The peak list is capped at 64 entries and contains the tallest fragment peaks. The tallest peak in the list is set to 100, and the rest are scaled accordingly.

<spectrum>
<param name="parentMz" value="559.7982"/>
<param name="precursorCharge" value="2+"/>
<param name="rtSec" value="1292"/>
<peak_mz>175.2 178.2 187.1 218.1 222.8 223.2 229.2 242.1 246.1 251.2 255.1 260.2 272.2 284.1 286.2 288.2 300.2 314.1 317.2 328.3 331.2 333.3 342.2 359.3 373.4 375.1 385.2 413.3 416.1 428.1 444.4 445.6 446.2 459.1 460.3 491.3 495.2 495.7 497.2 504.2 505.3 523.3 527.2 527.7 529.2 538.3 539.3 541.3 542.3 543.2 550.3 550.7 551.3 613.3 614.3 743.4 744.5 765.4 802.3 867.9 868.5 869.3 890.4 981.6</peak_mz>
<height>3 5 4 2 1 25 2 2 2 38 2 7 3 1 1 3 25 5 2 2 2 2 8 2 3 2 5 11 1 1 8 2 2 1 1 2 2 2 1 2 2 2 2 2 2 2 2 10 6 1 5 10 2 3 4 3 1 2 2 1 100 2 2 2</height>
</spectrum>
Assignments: 223.2 is a2; 229.2 is y2-17; 251.2 is b2; 300.2 is y3-17; 317.2 is y3; 444.4 is b4-18; 529.2 is y5; 550.7 is prec-18^2; 868.5 is y8
Suggested sequence: HIPNQPDAVK, very likely
PTMs: none | Formula: C49H79N15O15 | Precursor mass error: -5.5 ppm | Protein: UDP-galactopyranose mutase C-terminal domain-containing protein (AB1Y20_004408, A0AB34IYR0) | Residues the ladder does not order: H1-I2, P3-Q5, P6-D7, A8-K10

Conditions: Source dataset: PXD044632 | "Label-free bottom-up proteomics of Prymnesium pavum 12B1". Taxonomy: Prymnesium parvum. Sample conditions: strain: 12B1; material: lyophilized cell pellet; extract: tryptic peptides (urea/SDS lysate). Peptides were generated by digestion with trypsin. Peptides were fragmented with CID and the spectra were recorded on Orbitrap Fusion. Fragment m/z values are accurate only to about 0.5.